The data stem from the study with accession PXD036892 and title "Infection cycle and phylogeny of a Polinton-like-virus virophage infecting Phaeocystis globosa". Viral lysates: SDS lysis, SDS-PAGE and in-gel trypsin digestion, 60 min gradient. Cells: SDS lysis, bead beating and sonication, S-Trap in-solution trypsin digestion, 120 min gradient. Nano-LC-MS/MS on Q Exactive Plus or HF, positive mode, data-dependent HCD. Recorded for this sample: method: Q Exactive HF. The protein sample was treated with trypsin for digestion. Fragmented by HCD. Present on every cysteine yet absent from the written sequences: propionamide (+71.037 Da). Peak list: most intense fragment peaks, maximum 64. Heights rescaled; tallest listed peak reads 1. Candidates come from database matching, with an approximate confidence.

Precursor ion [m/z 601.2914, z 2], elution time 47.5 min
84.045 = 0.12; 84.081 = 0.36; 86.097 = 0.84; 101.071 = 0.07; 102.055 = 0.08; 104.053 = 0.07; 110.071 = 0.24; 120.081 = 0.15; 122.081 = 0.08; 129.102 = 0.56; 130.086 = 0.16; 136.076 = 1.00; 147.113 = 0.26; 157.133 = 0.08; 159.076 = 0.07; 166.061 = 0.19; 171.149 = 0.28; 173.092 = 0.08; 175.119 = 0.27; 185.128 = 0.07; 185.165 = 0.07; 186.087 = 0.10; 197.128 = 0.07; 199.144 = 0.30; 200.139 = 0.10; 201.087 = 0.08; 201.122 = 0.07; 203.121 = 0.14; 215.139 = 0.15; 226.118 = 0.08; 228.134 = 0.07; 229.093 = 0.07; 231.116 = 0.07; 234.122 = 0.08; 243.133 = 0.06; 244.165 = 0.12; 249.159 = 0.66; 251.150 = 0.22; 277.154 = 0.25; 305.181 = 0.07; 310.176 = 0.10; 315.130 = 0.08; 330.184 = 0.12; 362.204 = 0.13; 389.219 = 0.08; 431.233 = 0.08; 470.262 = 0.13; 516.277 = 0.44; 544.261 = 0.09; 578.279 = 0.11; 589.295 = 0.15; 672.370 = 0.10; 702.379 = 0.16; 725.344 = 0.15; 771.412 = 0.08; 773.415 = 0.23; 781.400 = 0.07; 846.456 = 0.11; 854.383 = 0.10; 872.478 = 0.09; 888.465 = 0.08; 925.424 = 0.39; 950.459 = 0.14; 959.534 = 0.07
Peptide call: YLAEFSEGASK
Confidence: firm, 99%
PTMs: none; Molecular formula: C54H80N12O19; Calculated mass: 1200.5663 Da; Error: +1.6 ppm; Intensity explained: 49%; Bond coverage: 7 of 10; Measured neutral mass: 1200.568 Da; Order not shown by the fragments: Y1-L2, S6-E7, A9-S10
Identified fragments: 84.045: imm(E-H2O), 84.081: imm(K-NH3), 86.097: imm(L/I), 102.055: imm(E), 120.081: imm(F), 129.102: y1-H2O, 130.086: y1-NH3, 136.076: imm(Y), 147.113: y1, 249.159: a2, 277.154: b2, 305.181: y3, 330.184: b3-H2O, 362.204: y4, 578.279: y6, 725.344: y7, 854.383: y8, 925.424: y9